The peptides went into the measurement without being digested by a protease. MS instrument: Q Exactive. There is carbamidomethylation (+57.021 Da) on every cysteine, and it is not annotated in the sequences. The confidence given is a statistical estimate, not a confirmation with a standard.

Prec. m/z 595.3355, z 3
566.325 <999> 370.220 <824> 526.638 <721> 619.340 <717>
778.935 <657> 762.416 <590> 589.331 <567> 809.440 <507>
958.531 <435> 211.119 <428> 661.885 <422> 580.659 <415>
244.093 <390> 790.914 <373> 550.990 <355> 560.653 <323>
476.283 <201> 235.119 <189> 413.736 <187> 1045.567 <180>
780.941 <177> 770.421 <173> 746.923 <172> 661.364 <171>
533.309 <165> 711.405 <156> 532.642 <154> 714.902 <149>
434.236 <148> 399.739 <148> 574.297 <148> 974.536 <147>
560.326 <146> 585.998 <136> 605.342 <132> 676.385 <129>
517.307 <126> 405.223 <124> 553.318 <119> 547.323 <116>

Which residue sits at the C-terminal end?
Serine, S.

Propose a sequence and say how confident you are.
ARQQVRSPVTNIARTS (99%)

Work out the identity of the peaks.
b2-NH3 211.119
b6 2+ 370.220
b7-NH3 2+ 405.223
b7 2+ 413.736
y4 434.236
y5 547.323
b10-H2O 2+ 553.318
parent-H2O 3+ 589.331
b11 2+ 619.340
y6 661.364
b13 2+ 711.405
y13 2+ 714.902
y7 762.416
y14-NH3 2+ 770.421
y14 2+ 778.935
b14-NH3 2+ 780.941
b7-NH3 809.440
y9 958.531
y10 1045.567

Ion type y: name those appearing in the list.
y4, y5, y6, y7, y9, y10, y13 and y14.